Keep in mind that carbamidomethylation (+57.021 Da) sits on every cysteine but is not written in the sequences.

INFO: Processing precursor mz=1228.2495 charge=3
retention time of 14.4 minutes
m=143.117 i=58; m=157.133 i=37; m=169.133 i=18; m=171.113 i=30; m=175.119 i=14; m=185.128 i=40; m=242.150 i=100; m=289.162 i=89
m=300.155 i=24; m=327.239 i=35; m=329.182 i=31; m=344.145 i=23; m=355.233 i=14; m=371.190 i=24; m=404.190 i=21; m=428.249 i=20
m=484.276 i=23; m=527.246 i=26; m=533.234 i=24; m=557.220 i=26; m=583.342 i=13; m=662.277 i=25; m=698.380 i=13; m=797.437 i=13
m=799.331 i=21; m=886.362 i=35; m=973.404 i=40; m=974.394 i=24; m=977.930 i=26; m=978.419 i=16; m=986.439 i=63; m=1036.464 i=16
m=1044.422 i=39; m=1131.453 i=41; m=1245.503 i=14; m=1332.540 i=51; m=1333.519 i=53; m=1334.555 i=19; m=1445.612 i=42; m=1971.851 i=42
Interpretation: ALGIEVDVEDGSVSLQVPVSNEISNSASSHEEDNR
Match probability: 0.99
Competing matches: n/a
Modified residues: none | Chemical formula: C151H244N44O63 | Calculated mass: 3681.7242 Da | Mass error: +0.7 ppm | Bond coverage: 21 of 34 | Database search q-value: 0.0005
Identified fragments:
  175.12 y1+
  289.16 y2+
  404.19 y3+
  533.23 y4+
  662.28 y5+
  799.33 y6+
  886.36 y7+
  973.40 y8+
  1044.42 y9+
  1131.45 y10+
  1245.50 y11+
  1332.54 y12+
  1445.61 y13+
  1971.85 y18+
  986.44 y18++
  185.13 b2+
  242.15 b3+
  355.23 b4+
  484.28 b5+
  583.34 b6+
  698.38 b7+
  797.44 b8+
  977.93 y18-NH3++
  157.13 a2+
  327.24 a4+
  143.12 internal LG-CO
  171.11 internal LG
  300.16 internal GIE
  329.18 internal SLQ
  344.15 internal EVD
  428.25 internal VSLQ
  527.25 internal PVSNE

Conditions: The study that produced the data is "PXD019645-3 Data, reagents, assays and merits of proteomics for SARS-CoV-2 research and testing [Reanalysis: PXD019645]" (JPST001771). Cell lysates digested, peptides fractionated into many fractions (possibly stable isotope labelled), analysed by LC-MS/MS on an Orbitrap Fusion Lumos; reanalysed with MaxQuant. The sample: material: cells. The digestion used trypsin. These spectra were measured on Orbitrap Fusion Lumos.